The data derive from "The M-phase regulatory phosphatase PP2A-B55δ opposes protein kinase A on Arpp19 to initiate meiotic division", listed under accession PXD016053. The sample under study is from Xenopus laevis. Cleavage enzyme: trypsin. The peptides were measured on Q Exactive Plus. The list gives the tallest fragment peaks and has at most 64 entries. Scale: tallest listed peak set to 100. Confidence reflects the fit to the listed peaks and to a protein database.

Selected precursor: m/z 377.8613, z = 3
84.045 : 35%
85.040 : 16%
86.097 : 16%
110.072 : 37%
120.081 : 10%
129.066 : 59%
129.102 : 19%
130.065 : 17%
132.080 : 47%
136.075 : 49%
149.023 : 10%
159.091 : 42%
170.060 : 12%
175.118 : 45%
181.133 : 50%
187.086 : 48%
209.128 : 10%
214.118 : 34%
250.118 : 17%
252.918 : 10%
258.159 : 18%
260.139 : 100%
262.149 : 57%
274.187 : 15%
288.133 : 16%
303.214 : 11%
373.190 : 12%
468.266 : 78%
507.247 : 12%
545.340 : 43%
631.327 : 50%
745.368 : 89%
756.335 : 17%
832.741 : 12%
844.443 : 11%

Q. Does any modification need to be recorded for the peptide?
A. No, none.

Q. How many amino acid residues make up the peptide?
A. 9 residues long.

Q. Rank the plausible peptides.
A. TWVNYGHVR, probability 0.99

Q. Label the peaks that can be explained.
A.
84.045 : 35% [n/a]
85.040 : 16% [n/a]
86.097 : 16% [n/a]
110.072 : 37% [immonium H]
120.081 : 10% [n/a]
129.066 : 59% [n/a]
129.102 : 19% [n/a]
130.065 : 17% [n/a]
132.080 : 47% [n/a]
136.075 : 49% [immonium Y]
149.023 : 10% [n/a]
159.091 : 42% [immonium W]
170.060 : 12% [n/a]
175.118 : 45% [y1]
181.133 : 50% [n/a]
187.086 : 48% [n/a]
209.128 : 10% [n/a]
214.118 : 34% [int. VN]
250.118 : 17% [n/a]
252.918 : 10% [n/a]
258.159 : 18% [n/a]
260.139 : 100% [a2]
262.149 : 57% [n/a]
274.187 : 15% [y2]
288.133 : 16% [b2]
303.214 : 11% [n/a]
373.190 : 12% [y6(2+)]
468.266 : 78% [y4]
507.247 : 12% [y8-NH3(2+)]
545.340 : 43% [n/a]
631.327 : 50% [y5]
745.368 : 89% [y6]
756.335 : 17% [n/a]
832.741 : 12% [n/a]
844.443 : 11% [y7]

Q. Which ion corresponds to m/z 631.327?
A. m/z 631.327 is due to y5, that is, the last 5 residues (YGHVR), charge 1+.

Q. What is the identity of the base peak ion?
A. The m/z 260.139 peak is a2, meaning the first 2 residues (TW), charge 1+, minus CO.